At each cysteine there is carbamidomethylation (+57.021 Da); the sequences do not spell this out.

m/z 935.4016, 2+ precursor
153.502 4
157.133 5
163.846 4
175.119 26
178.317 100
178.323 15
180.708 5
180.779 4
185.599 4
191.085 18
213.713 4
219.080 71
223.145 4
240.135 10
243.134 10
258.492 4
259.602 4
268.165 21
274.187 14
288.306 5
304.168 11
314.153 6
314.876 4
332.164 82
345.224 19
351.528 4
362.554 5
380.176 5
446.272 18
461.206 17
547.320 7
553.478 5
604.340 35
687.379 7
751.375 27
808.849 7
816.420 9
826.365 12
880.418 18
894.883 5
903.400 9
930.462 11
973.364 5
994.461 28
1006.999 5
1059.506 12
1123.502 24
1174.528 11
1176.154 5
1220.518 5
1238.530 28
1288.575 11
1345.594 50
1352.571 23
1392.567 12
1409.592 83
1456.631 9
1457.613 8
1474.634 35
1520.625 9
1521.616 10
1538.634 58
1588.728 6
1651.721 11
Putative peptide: M[+15.9949]ALEGNDENEM[+15.9949]GTTAVR
Posterior probability: 0.99
Also possible: -
Modifications: oxidation on M1 and oxidation on M11
Formula: C72H120N22O32S2
Calculated monoisotopic mass: 1868.7880 Da
Precursor mass error: +0.3 ppm
Intensity explained: 78%
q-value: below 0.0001
Neutral mass: 1868.789 Da
Order not fixed by the main ion series: M1-A2
Ion assignments: 175.119 [y1] | 191.085 [a2] | 219.080 [b2] | 243.134 [int(LE)] | 268.165 [b3-64] | 274.187 [y2] | 304.168 [a3] | 314.153 [b3-18] | 332.164 [b3] | 345.224 [y3] | 446.272 [y4] | 461.206 [b4] | 547.320 [y5] | 604.340 [y6] | 687.379 [y7-64] | 751.375 [y7] | 816.420 [y8-64] | 826.365 [y15^2] | 880.418 [y8] | 903.400 [precursor-64^2] | 930.462 [y9-64] | 973.364 [b9-17] | 994.461 [y9] | 1059.506 [y10-64] | 1123.502 [y10] | 1174.528 [y11-64] | 1220.518 [y11-18] | 1238.530 [y11] | 1288.575 [y12-64] | 1345.594 [y13-64] | 1352.571 [y12] | 1392.567 [y13-17] | 1409.592 [y13] | 1474.634 [y14-64] | 1520.625 [y14-18] | 1521.616 [y14-17] | 1538.634 [y14] | 1651.721 [y15]

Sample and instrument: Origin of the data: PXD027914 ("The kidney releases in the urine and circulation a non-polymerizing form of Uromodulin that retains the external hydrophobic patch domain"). The sample: organism: Homo sapiens; method: Orbitrap Fusion Lumos, trypsin digest, EThcD. Proteins were subjected to digestion with trypsin. Fragmentation type: HCD.